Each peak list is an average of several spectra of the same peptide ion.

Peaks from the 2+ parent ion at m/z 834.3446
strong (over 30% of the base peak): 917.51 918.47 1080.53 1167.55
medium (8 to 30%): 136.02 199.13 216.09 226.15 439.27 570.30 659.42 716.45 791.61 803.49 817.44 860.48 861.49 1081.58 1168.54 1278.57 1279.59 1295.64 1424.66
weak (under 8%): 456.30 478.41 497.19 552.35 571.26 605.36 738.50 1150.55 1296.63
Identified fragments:
917.51 → y9
1167.55 → y11
1080.53 → y10
918.47 → y9 13C
860.48 → y8
716.45 → y6
1168.54 → y11 13C
1278.57 → y12-NH3
136.02 → Imm-Y
226.15 → b2-H2O
216.09 → a2
1081.58 → y10 13C
1295.64 → y12
803.49 → y7
1424.66 → y13
659.42 → y5
439.27 → y3
861.49 → y8 13C
1279.59 → y12-NH3 13C
570.30 → b5-H2O
1296.63 → y12 13C
478.41 → y4-H2O
1150.55 → y11-NH3
Ranking:
  NEEQSYGGSGYGYEK [confident]
Modified residues: none | Molecular formula: C71H98N18O29 | Share of listed intensity explained: 87% | Backbone bonds with an ion: 10 of 14

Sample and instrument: Sample origin: Zea mays. Fragmentation used: HCD. Fragment m/z values are accurate only to about 0.5.